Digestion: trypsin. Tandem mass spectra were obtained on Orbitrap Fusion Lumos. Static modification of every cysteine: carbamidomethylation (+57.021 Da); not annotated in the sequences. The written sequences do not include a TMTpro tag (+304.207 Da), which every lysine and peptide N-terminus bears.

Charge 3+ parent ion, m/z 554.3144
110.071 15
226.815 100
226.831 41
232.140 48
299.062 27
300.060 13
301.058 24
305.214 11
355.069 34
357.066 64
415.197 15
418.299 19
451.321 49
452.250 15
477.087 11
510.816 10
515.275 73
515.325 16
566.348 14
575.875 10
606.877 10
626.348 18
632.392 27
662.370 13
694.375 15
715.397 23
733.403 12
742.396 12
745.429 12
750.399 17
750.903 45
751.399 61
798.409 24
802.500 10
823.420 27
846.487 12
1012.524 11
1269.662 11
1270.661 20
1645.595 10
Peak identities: [(232.140, "y2"), (305.214, "cleaved tag"), (418.299, "b1"), (515.275, "y9 2+"), (632.392, "b3"), (715.397, "b10 2+"), (802.500, "b5"), (1012.524, "y9-NH3")]
Call: IVDGLLRENDGR (prob. 0.90)
PTMs: only the fixed ones; Chemical formula: C64[13C]7H122N20[15N]2O23; Theoretical neutral mass: 1659.9229 Da; Precursor error: -0.9 ppm; Intensity explained: 22%; Observed mass: 1659.921 Da